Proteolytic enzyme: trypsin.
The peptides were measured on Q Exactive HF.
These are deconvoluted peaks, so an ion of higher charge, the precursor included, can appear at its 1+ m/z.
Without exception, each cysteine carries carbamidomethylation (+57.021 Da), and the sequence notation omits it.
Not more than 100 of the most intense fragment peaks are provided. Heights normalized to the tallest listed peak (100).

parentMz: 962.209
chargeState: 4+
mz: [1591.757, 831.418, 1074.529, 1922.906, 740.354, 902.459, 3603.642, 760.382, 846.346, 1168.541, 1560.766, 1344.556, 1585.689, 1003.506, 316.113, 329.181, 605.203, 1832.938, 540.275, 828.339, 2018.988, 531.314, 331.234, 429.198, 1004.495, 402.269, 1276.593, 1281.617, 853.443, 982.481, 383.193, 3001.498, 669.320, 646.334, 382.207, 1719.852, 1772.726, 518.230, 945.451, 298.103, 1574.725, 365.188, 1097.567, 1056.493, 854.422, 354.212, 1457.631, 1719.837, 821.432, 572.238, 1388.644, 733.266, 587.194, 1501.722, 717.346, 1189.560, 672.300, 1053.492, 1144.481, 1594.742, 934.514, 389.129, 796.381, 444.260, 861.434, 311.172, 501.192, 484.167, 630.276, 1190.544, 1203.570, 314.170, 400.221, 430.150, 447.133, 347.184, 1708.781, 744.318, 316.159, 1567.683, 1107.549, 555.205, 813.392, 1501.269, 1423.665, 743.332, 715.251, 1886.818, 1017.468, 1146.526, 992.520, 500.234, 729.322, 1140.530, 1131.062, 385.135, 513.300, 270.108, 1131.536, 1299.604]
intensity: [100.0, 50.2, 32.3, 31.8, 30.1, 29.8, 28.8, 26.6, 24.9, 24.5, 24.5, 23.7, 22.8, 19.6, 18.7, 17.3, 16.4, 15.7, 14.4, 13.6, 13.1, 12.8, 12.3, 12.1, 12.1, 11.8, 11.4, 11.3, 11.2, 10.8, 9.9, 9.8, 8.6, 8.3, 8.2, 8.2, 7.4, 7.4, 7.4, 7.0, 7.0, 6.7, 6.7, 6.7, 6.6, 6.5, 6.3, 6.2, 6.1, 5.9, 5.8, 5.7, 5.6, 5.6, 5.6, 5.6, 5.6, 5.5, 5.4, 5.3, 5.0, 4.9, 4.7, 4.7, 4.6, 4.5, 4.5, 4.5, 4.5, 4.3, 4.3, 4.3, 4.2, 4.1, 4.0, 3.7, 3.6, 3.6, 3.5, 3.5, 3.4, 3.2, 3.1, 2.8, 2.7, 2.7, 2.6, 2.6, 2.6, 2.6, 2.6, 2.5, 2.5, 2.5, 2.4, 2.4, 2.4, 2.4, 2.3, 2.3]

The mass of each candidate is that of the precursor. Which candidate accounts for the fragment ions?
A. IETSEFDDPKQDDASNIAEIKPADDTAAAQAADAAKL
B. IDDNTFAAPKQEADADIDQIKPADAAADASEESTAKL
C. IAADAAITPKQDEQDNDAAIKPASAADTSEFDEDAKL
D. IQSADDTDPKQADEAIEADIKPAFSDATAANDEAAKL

Answer D: IQSADDTDPKQADEAIEADIKPAFSDATAANDEAAKL. The number of matched b and y ions is 4 for A, 1 for B, 2 for C and 23 for D.

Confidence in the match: 0.99
Interpreted peaks: {"1591.757": "y16", "831.418": "y8", "1074.529": "y11", "902.459": "y9", "760.382": "y7", "846.346": "b8", "1585.689": "b15", "1003.506": "y10", "316.113": "ADE internal", "329.181": "b3", "1832.938": "y18", "540.275": "PKQAD internal", "828.339": "b8-H2O", "2018.988": "y20", "531.314": "y5", "331.234": "y3", "429.198": "DEAI internal", "402.269": "y4", "1276.593": "y13", "383.193": "b4-NH3", "669.320": "PKQADE internal", "646.334": "y6", "382.207": "b4-H2O", "1719.852": "y17", "298.103": "ADE-H2O internal", "1574.725": "y16-NH3", "354.212": "PKQ internal", "1189.560": "y12", "1053.492": "b10-H2O", "389.129": "SADD internal", "796.381": "y16++", "444.260": "KPAF internal", "311.172": "b3-H2O", "630.276": "b6", "1203.570": "b23-NH3++", "314.170": "EAI internal", "400.221": "b4", "447.133": "DDTD internal", "1567.683": "b15-H2O", "1423.665": "y14", "1131.062": "y22++", "513.300": "y5-H2O"}